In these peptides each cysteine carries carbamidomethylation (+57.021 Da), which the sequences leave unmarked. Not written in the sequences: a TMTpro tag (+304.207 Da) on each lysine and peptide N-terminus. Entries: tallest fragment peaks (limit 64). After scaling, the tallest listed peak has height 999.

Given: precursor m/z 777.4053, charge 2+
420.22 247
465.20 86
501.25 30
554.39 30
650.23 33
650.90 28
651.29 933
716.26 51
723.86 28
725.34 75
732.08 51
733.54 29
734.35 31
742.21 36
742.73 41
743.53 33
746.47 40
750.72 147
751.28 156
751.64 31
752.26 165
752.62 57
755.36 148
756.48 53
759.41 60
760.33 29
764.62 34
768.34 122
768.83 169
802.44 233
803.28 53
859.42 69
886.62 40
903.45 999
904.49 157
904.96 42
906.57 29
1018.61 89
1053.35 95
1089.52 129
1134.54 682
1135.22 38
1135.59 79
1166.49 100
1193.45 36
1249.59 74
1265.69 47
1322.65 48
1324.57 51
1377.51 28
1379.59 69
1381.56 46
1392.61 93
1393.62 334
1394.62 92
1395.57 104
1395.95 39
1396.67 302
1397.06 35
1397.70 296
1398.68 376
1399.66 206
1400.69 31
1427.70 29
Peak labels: b(1)+ at 465.20; y(4)+ at 501.25; b(3)+ at 651.29; b(4)-H2O+ at 734.35; b(4)+ at 752.26; precursor-H2O++ at 768.34; y(7)+ at 802.44; y(7)+ isotope at 803.28; y(8)+ at 903.45; y(8)+ isotope at 904.49; y(9)+ at 1018.61; b(7)+ at 1053.35; y(10)+ at 1089.52; b(8)+ at 1166.49; b(9)+ at 1265.69; b(10)+ at 1379.59
Top hit: CADTPGFIVNR
Assignment confidence: 0.99
Chemical formula: C61[13C]7H109N17[15N]2O20S; Organism: Streptomyces formicae; Precursor neutral mass: 1552.796 Da; Order taken from the database: P5-F7

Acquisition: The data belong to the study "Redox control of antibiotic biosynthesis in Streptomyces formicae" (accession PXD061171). This sample is of Streptomyces formicae origin. Sample details: material: whole-cell biomass; medium: SFM agar; time: 5 days growth. The sample was digested using trypsin. Spectra from Orbitrap Eclipse, fragmentation method CID. The fragment scans are low resolution (about ±0.5 m/z).